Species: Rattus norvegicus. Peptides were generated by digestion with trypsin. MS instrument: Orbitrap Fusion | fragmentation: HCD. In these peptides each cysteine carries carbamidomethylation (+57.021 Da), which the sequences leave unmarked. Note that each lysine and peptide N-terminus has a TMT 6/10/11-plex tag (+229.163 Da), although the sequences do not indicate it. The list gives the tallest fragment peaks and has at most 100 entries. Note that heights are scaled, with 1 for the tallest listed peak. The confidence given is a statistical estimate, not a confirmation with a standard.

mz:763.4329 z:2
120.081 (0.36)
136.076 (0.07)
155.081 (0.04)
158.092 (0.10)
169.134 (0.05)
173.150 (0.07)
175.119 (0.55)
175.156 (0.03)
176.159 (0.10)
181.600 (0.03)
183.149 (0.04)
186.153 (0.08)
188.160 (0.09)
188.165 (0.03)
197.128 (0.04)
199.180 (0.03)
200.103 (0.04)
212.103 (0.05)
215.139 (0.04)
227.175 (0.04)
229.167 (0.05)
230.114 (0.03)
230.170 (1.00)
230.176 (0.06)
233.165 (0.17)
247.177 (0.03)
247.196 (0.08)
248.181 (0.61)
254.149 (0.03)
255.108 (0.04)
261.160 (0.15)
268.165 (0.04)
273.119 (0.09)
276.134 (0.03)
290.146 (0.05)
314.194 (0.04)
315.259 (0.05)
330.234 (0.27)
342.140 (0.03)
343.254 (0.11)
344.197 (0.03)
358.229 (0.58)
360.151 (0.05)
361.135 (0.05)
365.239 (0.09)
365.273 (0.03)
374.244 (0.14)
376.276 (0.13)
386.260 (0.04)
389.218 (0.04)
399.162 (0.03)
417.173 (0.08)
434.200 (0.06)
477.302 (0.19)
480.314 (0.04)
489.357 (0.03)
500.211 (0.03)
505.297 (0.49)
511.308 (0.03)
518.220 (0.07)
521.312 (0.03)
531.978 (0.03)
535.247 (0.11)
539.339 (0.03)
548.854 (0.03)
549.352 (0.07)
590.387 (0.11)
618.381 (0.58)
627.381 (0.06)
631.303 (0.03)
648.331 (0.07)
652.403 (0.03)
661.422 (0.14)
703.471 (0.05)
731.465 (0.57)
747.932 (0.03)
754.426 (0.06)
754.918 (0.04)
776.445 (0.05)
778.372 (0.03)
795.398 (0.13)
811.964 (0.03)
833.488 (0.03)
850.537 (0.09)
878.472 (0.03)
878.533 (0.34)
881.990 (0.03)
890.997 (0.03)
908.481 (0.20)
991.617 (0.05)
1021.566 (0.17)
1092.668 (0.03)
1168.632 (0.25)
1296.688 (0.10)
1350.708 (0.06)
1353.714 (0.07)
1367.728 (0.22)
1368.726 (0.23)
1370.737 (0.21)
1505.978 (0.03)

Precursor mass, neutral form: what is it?
1524.851 Da, i.e. (m/z − 1.00728) × 2.

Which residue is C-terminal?
That is arginine (R).

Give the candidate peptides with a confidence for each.
QFLLFLTGSDR
Match confidence: 0.99

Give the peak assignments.
y1 at 175.119, y2 at 290.146, y4 at 434.200, y5 at 535.247, y6 at 648.331, y7 at 795.398, y8 at 908.481, y9 at 1021.566, y10 at 1168.632, b1 at 358.229, b2 at 505.297, b3 at 618.381, b4 at 731.465, b5 at 878.533, b6 at 991.617, b7 at 1092.668, y1-17 at 158.092, y2-17 at 273.119, y3-17 at 360.151, y4-17 at 417.173, y5-17 at 518.220, y6-17 at 631.303, y7-17 at 778.372, a1 at 330.234, a2 at 477.302, a3 at 590.387, a4 at 703.471, a5 at 850.537, precursor-18^2 at 754.426, precursor-17^2 at 754.918, int LT-18 at 197.128, int LL-28 at 199.180, int LT at 215.139, int LL at 227.175, int FL-28 at 233.165, int FL at 261.160, int TGSD at 361.135, int FLL at 374.244, int FLLF at 521.312, imm. F at 120.081, cleaved tag at 230.170

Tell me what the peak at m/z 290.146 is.
m/z 290.146 is due to y2, that is, the last 2 residues (DR), charge 1+.

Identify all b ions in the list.
b1, b2, b3, b4, b5, b6 and b7.